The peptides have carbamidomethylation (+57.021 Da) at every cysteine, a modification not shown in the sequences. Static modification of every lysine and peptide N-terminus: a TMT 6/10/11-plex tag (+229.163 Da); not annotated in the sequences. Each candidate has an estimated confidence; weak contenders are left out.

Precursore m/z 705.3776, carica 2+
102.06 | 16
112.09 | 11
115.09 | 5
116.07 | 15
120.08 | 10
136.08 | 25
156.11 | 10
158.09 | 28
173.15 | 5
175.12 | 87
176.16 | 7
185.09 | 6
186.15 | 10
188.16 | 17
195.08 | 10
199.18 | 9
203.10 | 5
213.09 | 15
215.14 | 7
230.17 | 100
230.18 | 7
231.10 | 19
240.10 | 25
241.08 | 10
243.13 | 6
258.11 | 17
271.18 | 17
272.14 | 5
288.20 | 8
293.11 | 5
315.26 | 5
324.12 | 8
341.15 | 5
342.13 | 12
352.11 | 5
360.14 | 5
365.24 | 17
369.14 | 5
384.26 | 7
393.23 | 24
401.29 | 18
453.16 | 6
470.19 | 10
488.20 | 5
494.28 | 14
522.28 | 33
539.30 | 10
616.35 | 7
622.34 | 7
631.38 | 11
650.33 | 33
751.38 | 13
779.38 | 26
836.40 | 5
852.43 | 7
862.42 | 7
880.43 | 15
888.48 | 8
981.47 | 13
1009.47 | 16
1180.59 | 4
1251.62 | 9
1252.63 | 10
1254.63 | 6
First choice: YEQETELLR
Confidence: 99%
PTMs: only the fixed ones
Chemical formula: C59[13C]4H101N14[15N]O21
Theoretical neutral mass: 1408.7401 Da
Backbone bonds with an ion: 8 of 8
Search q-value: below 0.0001
Neutral mass: 1408.741 Da
Residues the ladder does not order: none
Fragment annotation: 102.06 = immonium E, 112.09 = immonium R-17, 136.08 = immonium Y, 158.09 = y1-17, 175.12 = y1, 203.10 = internal-ET-28, 213.09 = internal-ET-18, 215.14 = internal-EL-28, 230.17 = intact tag, 231.10 = internal-ET, 240.10 = internal-EQ-18, 243.13 = internal-EL, 258.11 = internal-EQ, 271.18 = y2-17, 288.20 = y2, 342.13 = internal-ETE-18, 360.14 = internal-ETE, 365.24 = a1, 384.26 = y3-17, 393.23 = b1, 401.29 = y3, 488.20 = internal-EQET, 494.28 = a2, 522.28 = b2, 622.34 = a3, 631.38 = y5, 650.33 = b3, 751.38 = a4, 779.38 = b4, 852.43 = a5, 862.42 = b5-18, 880.43 = b5, 888.48 = y7, 981.47 = a6, 1009.47 = b6

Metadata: Species: Drosophila melanogaster. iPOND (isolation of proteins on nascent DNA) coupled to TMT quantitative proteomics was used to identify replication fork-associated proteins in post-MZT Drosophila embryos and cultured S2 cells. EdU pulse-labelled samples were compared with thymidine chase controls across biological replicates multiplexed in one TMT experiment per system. The sample: material: whole embryos; time: 3-5 h after egg laying (post-MZT); extract: iPOND streptavidin pull-down of EdU-labelled nascent chromatin; multiplexed conditions: EdU pulse and thymidine chase replicates. The digest was prepared with trypsin. Note that fragmentation was by HCD.